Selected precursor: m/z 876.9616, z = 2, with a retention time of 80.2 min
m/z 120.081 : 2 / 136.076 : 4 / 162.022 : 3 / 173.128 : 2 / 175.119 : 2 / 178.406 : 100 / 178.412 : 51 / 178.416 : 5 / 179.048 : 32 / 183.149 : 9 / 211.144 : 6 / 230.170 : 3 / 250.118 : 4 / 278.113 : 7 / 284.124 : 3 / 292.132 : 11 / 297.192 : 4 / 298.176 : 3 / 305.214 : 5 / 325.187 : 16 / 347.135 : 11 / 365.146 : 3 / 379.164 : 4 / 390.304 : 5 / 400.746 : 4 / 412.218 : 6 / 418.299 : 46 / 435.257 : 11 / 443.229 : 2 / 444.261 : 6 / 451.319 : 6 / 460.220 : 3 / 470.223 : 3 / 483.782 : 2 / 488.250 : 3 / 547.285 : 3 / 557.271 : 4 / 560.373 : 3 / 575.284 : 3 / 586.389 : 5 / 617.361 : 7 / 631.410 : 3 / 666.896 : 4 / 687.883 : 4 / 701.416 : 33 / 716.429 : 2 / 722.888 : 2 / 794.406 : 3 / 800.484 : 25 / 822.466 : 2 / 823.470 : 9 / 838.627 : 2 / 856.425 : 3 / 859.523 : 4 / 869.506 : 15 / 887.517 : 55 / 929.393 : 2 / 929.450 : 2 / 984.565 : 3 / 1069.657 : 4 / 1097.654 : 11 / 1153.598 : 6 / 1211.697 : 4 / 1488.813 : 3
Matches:
1) [TMTpro]-LPADVSPINYSLC[Carbamidomethyl], probability 99%
Calculated mass: 1751.9089 Da | Precursor error: -0.1 ppm | Explained intensity: 56% | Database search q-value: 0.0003 | Protein match: Puromycin-sensitive aminopeptidase (NPEPPS, P55786) | Protein positions: 54-66 | Stretches of unproven order: P2-A3
Matched peaks:
* 136.076 = immonium Y
* 179.048 = y1
* 183.149 = internal-PI-28
* 211.144 = internal-PI
* 250.118 = internal-NY-28
* 278.113 = internal-NY
* 284.124 = internal-PAD
* 292.132 = y2
* 298.176 = internal-SPI
* 305.214 = whole tag
* 325.187 = internal-PIN
* 347.135 = internal-NYS-18
* 365.146 = internal-NYS
* 379.164 = y3
* 390.304 = a1
* 412.218 = internal-SPIN
* 418.299 = b1
* 470.223 = internal-PADVS
* 488.250 = internal-PINY
* 575.284 = internal-PINYS
* 586.389 = b3
* 701.416 = b4
* 800.484 = b5
* 859.523 = a6
* 869.506 = b6-18
* 887.517 = b6
* 984.565 = b7
* 1069.657 = a8
* 1097.654 = b8
* 1211.697 = b9

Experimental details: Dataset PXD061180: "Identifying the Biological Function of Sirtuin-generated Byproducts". Sample from Homo sapiens. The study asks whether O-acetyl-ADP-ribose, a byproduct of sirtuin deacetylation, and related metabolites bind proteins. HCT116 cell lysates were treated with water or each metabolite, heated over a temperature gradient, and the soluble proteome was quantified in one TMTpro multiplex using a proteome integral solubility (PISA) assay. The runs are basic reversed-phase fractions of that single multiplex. Peptides were generated by digestion with trypsin. Instrument used: Orbitrap Fusion Lumos. Fragmentation used: HCD.